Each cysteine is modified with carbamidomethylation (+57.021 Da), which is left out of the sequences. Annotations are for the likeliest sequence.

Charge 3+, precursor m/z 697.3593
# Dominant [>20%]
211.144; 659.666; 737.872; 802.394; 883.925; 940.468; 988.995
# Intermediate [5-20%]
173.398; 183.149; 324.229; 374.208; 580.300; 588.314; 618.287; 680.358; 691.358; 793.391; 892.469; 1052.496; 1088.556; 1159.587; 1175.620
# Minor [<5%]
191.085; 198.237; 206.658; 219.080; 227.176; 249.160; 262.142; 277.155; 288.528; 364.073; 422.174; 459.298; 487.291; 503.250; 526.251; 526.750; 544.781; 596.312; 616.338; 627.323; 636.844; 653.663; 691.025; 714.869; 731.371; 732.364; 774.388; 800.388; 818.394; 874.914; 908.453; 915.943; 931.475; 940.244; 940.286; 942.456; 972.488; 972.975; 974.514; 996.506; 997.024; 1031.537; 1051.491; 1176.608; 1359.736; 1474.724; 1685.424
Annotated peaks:
183.15	a2
211.14	b2
249.16	int LY-CO
262.14	y2
277.16	int LY
324.23	b3
374.21	int PLY
422.17	y3
459.30	a4
487.29	b4
503.25	int PLYE
544.78	y10^2
580.30	y11^2
616.34	b5
618.29	y5
636.84	y12^2
659.67	y18^3
680.36	y13^2
691.36	precursor-H2O^3
731.37	b6
737.87	y14^2
774.39	y6
793.39	y15-H2O^2
800.39	b7-H2O
802.39	y15^2
818.39	b7
874.91	y16-H2O^2
883.93	y16^2
931.48	b8
940.47	y17^2
972.49	b18^2
974.51	y8
989.00	y18^2
1031.54	y9
1088.56	y10
1159.59	y11
1474.72	y14
Candidate: LPLYEN(+0.98)SLAGGSLRPVCDK (very high)
PTMs: deamidation on N6 | Theoretical neutral mass: 2089.0514 Da | Mass error: +2.2 ppm | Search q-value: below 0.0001 | Protein's organism: Ferrimicrobium acidiphilum | Observed mass: 2089.056 Da | Order not fixed by the main ion series: S12-L13, P15-V16

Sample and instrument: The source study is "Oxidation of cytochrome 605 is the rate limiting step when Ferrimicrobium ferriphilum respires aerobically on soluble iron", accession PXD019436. Sample: Ferrimicrobium acidiphilum DSM 19497. Sample details: run type: fraction series; strain: DSM 19497; material: cells; fraction: basic reverse phase fraction 11. The sample was digested using trypsin. Fragmentation: HCD; instrument: Orbitrap Fusion.